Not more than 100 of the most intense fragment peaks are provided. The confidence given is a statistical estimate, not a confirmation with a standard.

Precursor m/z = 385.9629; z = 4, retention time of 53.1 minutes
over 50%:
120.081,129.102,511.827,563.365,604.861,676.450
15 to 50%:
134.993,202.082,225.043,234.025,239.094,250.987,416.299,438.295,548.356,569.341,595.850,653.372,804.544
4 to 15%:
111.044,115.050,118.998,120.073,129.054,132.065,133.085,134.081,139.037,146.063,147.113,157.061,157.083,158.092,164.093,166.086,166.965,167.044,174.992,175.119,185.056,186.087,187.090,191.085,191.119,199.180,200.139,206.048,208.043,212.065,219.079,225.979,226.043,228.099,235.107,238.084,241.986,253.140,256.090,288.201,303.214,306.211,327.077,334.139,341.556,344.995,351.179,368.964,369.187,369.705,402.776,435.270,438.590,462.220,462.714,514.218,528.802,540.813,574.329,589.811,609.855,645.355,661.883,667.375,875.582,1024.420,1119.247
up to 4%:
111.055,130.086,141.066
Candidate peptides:
#1 MSNADFAKLFLRK	99%
Mods: none; Calculated mass: 1539.8232 Da; Precursor mass error: -0.4 ppm; Explained intensity: 56%; Bond coverage: 11 of 12; Source protein: Spliceosome associated factor 3, U4/U6 recycling protein (SART3, Q15020); Precursor neutral mass: 1539.822 Da; Stretches of unproven order: M1-S2
Peak identities:
  120.081 imm F
  676.450 y5+
  604.861 y10++
  129.102 y1-H2O+
  511.827 y8++
  563.365 y4+
  569.341 y9++
  653.372 y11-NH3++
  202.082 int. SN
  804.544 y6+
  438.295 y7++
  416.299 y3+
  595.850 y10-H2O++
  200.139 y3-NH3++
  334.139 int. ADF
  402.776 y6++
  661.883 y11++
  875.582 y7+
  191.085 a2+
  147.113 y1+
  158.092 int. NA-CO
  341.556 y8+++
  186.087 int. NA
  219.079 b2+
  303.214 y2+
  130.086 y1-NH3+

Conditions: Sample: Homo sapiens. Cleaved with trypsin. The data were collected using HCD fragmentation.